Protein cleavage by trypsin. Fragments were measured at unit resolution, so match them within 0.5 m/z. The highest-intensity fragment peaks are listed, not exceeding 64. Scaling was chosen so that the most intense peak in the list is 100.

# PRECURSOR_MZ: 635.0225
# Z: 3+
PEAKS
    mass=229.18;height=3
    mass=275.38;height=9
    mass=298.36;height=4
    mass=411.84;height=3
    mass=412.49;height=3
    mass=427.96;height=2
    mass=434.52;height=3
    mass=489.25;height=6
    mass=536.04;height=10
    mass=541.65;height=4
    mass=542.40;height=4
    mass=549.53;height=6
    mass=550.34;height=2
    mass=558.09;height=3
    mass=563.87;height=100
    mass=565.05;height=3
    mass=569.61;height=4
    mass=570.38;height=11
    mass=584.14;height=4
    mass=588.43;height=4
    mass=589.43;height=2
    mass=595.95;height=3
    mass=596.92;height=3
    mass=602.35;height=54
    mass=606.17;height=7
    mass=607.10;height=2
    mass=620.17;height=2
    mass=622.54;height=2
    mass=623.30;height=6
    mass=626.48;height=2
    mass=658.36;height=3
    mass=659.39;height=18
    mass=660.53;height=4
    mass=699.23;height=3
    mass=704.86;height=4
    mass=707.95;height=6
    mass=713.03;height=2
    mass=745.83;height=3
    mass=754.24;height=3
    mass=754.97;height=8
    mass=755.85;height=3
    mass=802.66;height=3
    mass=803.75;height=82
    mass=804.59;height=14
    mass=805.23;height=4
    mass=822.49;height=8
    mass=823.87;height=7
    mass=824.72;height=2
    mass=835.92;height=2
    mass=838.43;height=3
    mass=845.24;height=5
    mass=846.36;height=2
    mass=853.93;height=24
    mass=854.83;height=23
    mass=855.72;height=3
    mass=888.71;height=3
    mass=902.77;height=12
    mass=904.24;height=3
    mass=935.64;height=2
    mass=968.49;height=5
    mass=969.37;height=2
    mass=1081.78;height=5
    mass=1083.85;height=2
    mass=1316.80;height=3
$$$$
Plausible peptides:
  VPTPTGSITNLYAVVDKK [tentative]
  VPTPTGSLTNLYAVVDKK [tentative]
These differ only by I and L, which have the same mass.
Observed mass: 1902.046 Da
Fragment annotation (best match): y_2 275.38 | y_4 489.25 | y_5 588.43 | y_6 659.39 | y_7 822.49 | y_8 935.64 | y_14++ 754.97 | y_15++ 803.75 | y_15+++ 536.04 | y_16++ 853.93 | y_17++ 902.77 | y_17+++ 602.35 | b_3 298.36 | b_10 968.49 | b_11 1081.78 | b_13++ 658.36 | b_14++ 707.95 | y_5-H2O 570.38 | y_16-H2O+++ 563.87 | y_6 isotope 660.53 | b_10 isotope 969.37